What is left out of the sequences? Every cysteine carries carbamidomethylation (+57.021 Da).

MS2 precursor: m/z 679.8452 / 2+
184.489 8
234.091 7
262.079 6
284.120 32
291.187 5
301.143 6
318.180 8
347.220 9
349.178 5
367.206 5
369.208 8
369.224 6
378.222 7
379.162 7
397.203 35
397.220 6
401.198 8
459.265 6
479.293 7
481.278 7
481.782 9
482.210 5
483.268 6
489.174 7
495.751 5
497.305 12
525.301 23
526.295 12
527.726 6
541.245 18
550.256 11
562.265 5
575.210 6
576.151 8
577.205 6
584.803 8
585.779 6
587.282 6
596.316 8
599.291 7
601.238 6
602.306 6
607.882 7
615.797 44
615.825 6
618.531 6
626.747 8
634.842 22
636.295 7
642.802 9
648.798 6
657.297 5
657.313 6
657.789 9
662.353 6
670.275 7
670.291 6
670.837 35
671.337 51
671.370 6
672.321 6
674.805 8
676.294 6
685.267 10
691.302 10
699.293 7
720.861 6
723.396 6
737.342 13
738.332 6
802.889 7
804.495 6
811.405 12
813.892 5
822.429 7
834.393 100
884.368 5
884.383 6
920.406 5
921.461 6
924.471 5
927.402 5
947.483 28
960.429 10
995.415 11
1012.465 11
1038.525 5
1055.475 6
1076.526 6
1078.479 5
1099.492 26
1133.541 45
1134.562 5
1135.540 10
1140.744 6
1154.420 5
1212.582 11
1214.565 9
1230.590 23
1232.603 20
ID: KPGELPTCESLK - near certain, 99%
Modifications: only the fixed ones
Elemental formula: C58H99N15O20S
Calculated monoisotopic mass: 1357.6912 Da
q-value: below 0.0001
Termini: one end was not made by the enzyme
Residues whose order the peaks leave open: C8-E9
Fragment ions: 834.39 [y7]; 671.34 [prec-NH3++]; 1133.54 [y10]; 615.80 [y11++]; 670.84 [prec-H2O++]; 397.20 [internal PGEL]; 284.12 [internal PGE]; 947.48 [y8]; 1099.49 [b10]; 1230.59 [y11]; 525.30 [b5]; 541.25 [b10-H2O++]; 737.34 [y6]; 497.31 [a5]; 550.26 [b10++]; 1212.58 [b11]; 1012.47 [b9]; 636.30 [y5]; 723.40 [b7]; 1076.53 [y9]; 575.21 [internal PTCES]

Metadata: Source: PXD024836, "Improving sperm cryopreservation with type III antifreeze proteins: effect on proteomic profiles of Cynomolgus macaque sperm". Experimental condition: organism: Macaca fascicularis; material: sperm. Proteins were digested with trypsin. Acquisition was done on timsTOF Pro.